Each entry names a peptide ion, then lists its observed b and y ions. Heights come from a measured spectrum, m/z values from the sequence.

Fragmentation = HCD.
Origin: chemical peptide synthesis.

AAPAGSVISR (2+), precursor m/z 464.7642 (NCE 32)
143.081 <6> "b2"
175.119 <4> "y1"
240.134 <4> "b3"
262.151 <3> "y2"
375.235 <8> "y3"
393.727 <100> "y8++"
429.246 <2> "y9++"
474.303 <7> "y4"
561.336 <9> "y5"
618.357 <85> "y6"
689.394 <75> "y7"
786.447 <25> "y8"

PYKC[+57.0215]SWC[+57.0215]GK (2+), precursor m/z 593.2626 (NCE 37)
147.113 <42> "y1"
204.134 <29> "y2"
261.123 <26> "b2"
364.165 <77> "y3"
389.218 <8> "b3"
463.205 <20> "y7++"
544.736 <10> "y8++"
550.244 <35> "y4"
637.276 <49> "y5"
797.307 <100> "y6"
925.402 <77> "y7"
1088.465 <38> "y8"

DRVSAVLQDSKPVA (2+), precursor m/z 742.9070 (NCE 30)
189.123 <2> "y2"
286.176 <100> "y3"
371.216 <5> "b7++"
414.271 <7> "y4"
458.236 <2> "b4"
501.303 <18> "y5"
529.273 <7> "b5"
536.275 <2> "b10++"
616.330 <5> "y6"
628.341 <27> "b6"
648.849 <23> "b12++"
685.394 <14> "y13++"
698.383 <18> "b13++"
741.425 <23> "b7"
857.473 <5> "y8"
869.484 <23> "b8"
984.511 <48> "b9"
1071.543 <30> "b10"
1199.638 <89> "b11"

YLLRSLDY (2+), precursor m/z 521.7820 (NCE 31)
182.081 <26> "y1"
277.155 <14> "b2"
297.108 <14> "y2"
431.245 <1> "b7++"
546.340 <5> "b4"
633.372 <7> "b5"
653.325 <13> "y5"
746.456 <11> "b6"
766.409 <100> "y6"
861.483 <43> "b7"
879.493 <31> "y7"

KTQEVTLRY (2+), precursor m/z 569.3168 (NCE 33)
182.081 <5> "y1"
230.150 <8> "b2"
338.182 <4> "y2"
358.208 <2> "b3"
451.266 <5> "y3"
478.780 <7> "b8++"
487.251 <2> "b4"
552.314 <25> "y4"
586.320 <2> "b5"
651.382 <32> "y5"
687.367 <1> "b6"
780.425 <40> "y6"
800.451 <1> "b7"
908.484 <69> "y7"
1009.531 <100> "y8"

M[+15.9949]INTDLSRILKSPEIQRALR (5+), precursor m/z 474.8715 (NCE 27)
175.119 <14> "y1"
261.127 <18> "b2"
328.198 <71> "y8+++"
357.209 <21> "y9+++"
375.170 <11> "b3"
378.746 <18> "y6++"
443.267 <21> "y7++"
491.793 <100> "y8++"
535.309 <61> "y9++"
556.341 <25> "y14+++"
591.244 <4> "b5"
594.035 <29> "y15+++"
599.357 <21> "y10++"
632.378 <46> "y16+++"
666.060 <29> "y17+++"
704.075 <14> "y18+++"

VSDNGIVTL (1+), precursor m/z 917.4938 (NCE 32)
187.108 <13> "b2"
233.150 <24> "y2"
302.135 <13> "b3"
332.218 <6> "y3"
416.178 <15> "b4"
473.199 <100> "b5"
586.283 <84> "b6"
685.352 <18> "b7"
786.399 <5> "b8"

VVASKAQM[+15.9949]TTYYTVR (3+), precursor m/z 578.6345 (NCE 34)
175.119 <25> "y1"
199.144 <61> "b2"
270.181 <3> "b3"
274.187 <7> "y2"
375.235 <25> "y3"
538.298 <35> "y4"
589.779 <2> "y9++"
680.334 <4> "b12++"
689.345 <36> "y11++"
701.362 <50> "y5"
732.861 <31> "y12++"
768.380 <100> "y13++"
780.392 <2> "b14++"
802.409 <35> "y6"
817.914 <20> "y14++"
903.457 <44> "y7"
1050.492 <22> "y8"
1178.551 <24> "y9"
1249.588 <32> "y10"

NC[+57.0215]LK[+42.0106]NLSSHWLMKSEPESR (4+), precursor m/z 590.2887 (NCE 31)
175.119 <8> "y1"
244.627 <28> "y4++"
262.151 <40> "y2"
275.081 <57> "b2"
388.165 <16> "b3"
391.194 <10> "y3"
416.712 <15> "y7++"
467.231 <5> "y11+++"
482.232 <7> "y8++"
488.246 <93> "y4"
496.242 <6> "y12+++"
525.252 <24> "y13+++"
538.774 <6> "y9++"
562.947 <15> "y14+++"
600.961 <25> "y15+++"
617.289 <20> "y5"
631.814 <35> "y10++"
657.663 <94> "y16+++"
695.358 <44> "y17+++"
700.343 <21> "y11++"
704.321 <75> "y6"
743.859 <35> "y12++"
748.702 <15> "y18+++"
787.375 <97> "y13++"
832.416 <26> "y7"
843.917 <40> "y14++"
900.939 <100> "y15++"
963.456 <34> "y8"
985.991 <9> "y16++"
1076.541 <10> "y9"
1262.620 <8> "y10"

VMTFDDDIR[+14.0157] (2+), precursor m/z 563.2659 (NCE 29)
189.135 <5> "y1"
231.116 <23> "b2"
302.219 <33> "y2"
332.164 <5> "b3"
397.688 <3> "y6++"
417.246 <5> "y3"
448.211 <1> "y7++"
532.273 <9> "y4"
647.299 <30> "y5"
794.368 <32> "y6"
895.416 <100> "y7"
1026.456 <12> "y8"

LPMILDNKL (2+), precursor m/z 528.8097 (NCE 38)
132.102 <10> "y1"
211.144 <51> "b2"
260.197 <33> "y2"
342.185 <100> "b3"
358.221 <7> "y6++"
374.240 <49> "y3"
455.269 <31> "b4"
463.262 <1> "b8++"
472.268 <37> "y8++"
489.267 <46> "y4"
602.351 <88> "y5"
683.380 <6> "b6"
715.435 <51> "y6"
846.475 <46> "y7"
925.518 <2> "b8"
943.528 <23> "y8"

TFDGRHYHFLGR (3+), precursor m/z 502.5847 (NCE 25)
175.119 <2> "y1"
232.140 <2> "y2"
249.123 <11> "b2"
315.180 <22> "y5++"
345.224 <10> "y3"
357.670 <3> "b6++"
364.150 <3> "b3"
396.711 <12> "y6++"
439.201 <6> "b7++"
465.241 <2> "y7++"
492.293 <34> "y4"
507.731 <20> "b8++"
571.802 <27> "y9++"
577.273 <2> "b5"
581.265 <5> "b9++"
629.315 <100> "y10++"
637.807 <2> "b10++"
702.850 <20> "y11++"
714.332 <9> "b6"
792.415 <2> "y6"
877.395 <9> "b7"

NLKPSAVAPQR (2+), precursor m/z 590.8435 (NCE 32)
175.119 <2> "y1"
228.134 <8> "b2"
400.230 <2> "y3"
413.233 <4> "y8++"
471.267 <3> "y4"
477.280 <13> "y9++"
570.336 <2> "y5"
641.373 <2> "y6"
728.405 <4> "y7"
825.458 <100> "y8"
953.553 <5> "y9"

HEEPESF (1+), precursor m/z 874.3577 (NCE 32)
166.086 <7> "y1"
253.118 <13> "y2"
267.109 <87> "b2"
396.151 <100> "b3"
479.214 <41> "y4"
608.256 <7> "y5"
622.247 <14> "b5"
709.279 <6> "b6"